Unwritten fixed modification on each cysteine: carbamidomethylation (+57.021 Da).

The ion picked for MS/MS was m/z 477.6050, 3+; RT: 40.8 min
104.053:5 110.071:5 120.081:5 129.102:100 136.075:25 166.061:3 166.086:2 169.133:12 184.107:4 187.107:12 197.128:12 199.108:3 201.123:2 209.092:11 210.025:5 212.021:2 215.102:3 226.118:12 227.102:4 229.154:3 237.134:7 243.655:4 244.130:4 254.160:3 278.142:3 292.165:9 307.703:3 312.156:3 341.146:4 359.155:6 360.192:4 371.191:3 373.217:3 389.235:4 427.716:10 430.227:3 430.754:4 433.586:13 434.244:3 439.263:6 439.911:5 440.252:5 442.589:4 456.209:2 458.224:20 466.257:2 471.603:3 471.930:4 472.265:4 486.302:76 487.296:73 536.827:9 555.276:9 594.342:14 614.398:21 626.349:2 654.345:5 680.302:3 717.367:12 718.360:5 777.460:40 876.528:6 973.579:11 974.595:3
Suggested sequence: DKDVPVYKPRTL, probability 99%
Modifications: none
Molecular formula: C65H107N17O19
Precursor mass error: +0.2 ppm
Explained intensity: 66%
Bonds covered: 8 of 11
Protein's organism: Homo sapiens
Assigned peaks:
486.302	y4
243.655	y4^2
614.398	y5 +K
307.703	y5^2
777.460	y6 +Y
389.235	y6^2
876.528	y7 +V
973.579	y8 +P
487.296	y8^2
536.827	y9^2 +V
594.342	y10^2 +D
439.263	y11^3 +K
244.130	b2 +DK
359.155	b3 +D
458.224	b4 +V
555.276	b5 +P
278.142	b5^2
654.345	b6 +V
226.118	b2-H2O
227.102	b2-NH3
341.146	b3-H2O
430.227	a4
626.349	a6
471.603	p-H2O^3
471.930	p-NH3^3
169.133	internal VP-CO
187.107	internal DV-CO
197.128	internal VP
215.102	internal DV
254.160	internal PR
292.165	internal YK
312.156	internal DVP
360.192	internal PVY
440.252	internal KDVP
136.075	imm. Y
472.265	p-NH3^3 13C

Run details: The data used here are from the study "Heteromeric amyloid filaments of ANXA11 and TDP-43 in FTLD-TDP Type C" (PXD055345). This sample is of Homo sapiens origin. Conditions of this sample: material: prefrontal cortex, sarkosyl-insoluble filament extract; clinical group: FTLD-TDP type C; extract: sarkosyl-insoluble, chymotrypsin digest; fraction: 2. Proteolysis was carried out with chymotrypsin. Instrument: Q Exactive Plus (fragmentation by HCD).